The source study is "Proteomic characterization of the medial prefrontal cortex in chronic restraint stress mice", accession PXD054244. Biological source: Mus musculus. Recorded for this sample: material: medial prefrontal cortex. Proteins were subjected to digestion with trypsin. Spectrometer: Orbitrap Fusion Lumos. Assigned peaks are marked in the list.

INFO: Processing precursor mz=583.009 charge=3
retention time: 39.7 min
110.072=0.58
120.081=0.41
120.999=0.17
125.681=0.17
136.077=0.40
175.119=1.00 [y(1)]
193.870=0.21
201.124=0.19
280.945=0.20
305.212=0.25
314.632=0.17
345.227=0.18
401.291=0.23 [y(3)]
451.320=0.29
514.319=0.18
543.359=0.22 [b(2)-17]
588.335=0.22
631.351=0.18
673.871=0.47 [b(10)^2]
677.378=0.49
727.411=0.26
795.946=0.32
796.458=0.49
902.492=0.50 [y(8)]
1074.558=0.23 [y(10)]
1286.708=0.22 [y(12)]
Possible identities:
- (tmtpro)-RVLGDSGELDILR, 90%
Modifications: a TMTpro tag on the N-terminus
Elemental formula: C69[13C]7H132N20[15N]2O24
Share of listed intensity explained: 35%
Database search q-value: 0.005
From protein: Sodium channel protein type 8 subunit alpha (Scn8a, Q9WTU3)
Position in protein: 1852-1864
Taxon: Mus musculus
Measured neutral mass: 1746.005 Da
Order taken from the database: V2-L3, G4-D5, S6-D10